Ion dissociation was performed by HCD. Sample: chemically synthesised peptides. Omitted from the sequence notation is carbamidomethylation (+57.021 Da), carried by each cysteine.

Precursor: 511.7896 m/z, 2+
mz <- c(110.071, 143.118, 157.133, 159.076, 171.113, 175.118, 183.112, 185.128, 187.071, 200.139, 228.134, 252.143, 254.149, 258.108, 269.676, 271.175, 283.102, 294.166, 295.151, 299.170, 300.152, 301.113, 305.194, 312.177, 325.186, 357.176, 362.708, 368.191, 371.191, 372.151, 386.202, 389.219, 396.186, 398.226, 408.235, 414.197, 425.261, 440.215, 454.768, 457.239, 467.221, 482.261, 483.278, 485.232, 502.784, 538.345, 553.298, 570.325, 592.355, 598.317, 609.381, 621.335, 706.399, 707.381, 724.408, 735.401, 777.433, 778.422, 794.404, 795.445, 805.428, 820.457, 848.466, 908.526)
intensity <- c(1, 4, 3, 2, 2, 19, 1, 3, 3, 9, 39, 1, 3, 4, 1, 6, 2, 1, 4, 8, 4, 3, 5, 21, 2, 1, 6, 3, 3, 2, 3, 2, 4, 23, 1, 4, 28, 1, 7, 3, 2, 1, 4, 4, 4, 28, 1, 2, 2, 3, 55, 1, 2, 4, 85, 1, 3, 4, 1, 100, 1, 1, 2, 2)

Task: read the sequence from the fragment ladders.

The uncharged mass of the precursor at m/z 511.7896 (2+) is 1021.565 Da.

Beginning at water plus a proton (19.018), read the y ions from the C-terminus:
y1 175.118: +156.100 = R
y2 312.177: +137.059 = H
y3 425.261: +113.084 = L/I
y4 538.345: +113.084 = L/I
y5 609.381: +71.036 = A
y6 724.408: +115.027 = D
y7 795.445: +71.037 = A
y8 908.526: +113.081 = L/I
Between the last y ion and the whole peptide (MH+): 114.05 = maybe N, or G + G

b series, N-terminal residue first, counted from a proton (1.007):
b? 228.134: +227.127 = a gap that may be A + R, or L/I + N, or Q + V (this step gives no order)
b? 299.170: +71.036 = A
b? 414.197: +115.027 = D
b? 485.232: +71.035 = A
b? 598.317: +113.085 = L/I
b? 848.466: +250.149 = a gap that may be H + L/I (this step gives no order)
From the last b ion to the whole peptide (MH+ - H2O): 156.10 = R

These singly charged ions give only part of the sequence: [114.05]LADALLHR. L = Leu or Ile.

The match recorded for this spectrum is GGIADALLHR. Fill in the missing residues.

- GG: calculated 114.043, observed 114.05
Peptide mass: 1021.567 Da (calculated).

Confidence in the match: almost certain, 99%
Fragment ions: 110.071 -> immonium H; 143.118 -> internal-GI-CO; 157.133 -> internal-IA-CO; 159.076 -> internal-AD-CO; 171.113 -> internal-GI; 175.118 -> y1; 185.128 -> internal-IA; 187.071 -> internal-AD; 200.139 -> a3; 228.134 -> b3; 258.108 -> internal-ADA; 271.175 -> a4; 294.166 -> y2-H2O; 295.151 -> y2-NH3; 299.170 -> b4; 300.152 -> internal-IAD; 305.194 -> y5(2+); 312.177 -> y2; 357.176 -> internal-GIAD; 362.708 -> y6(2+); 371.191 -> internal-IADA; 386.202 -> a5; 389.219 -> y7-H2O(2+); 396.186 -> b5-H2O; 398.226 -> y7(2+); 408.235 -> y3-NH3; 414.197 -> b5; 425.261 -> y3; 454.768 -> y8(2+); 457.239 -> a6; 467.221 -> b6-H2O; 483.278 -> y9(2+); 485.232 -> b6; 502.784 -> parent-H2O(2+); 538.345 -> y4; 570.325 -> a7; 592.355 -> y5-NH3; 598.317 -> b7; 609.381 -> y5; 706.399 -> y6-H2O; 707.381 -> y6-NH3; 724.408 -> y6; 777.433 -> y7-H2O; 778.422 -> y7-NH3; 795.445 -> y7; 848.466 -> b9; 908.526 -> y8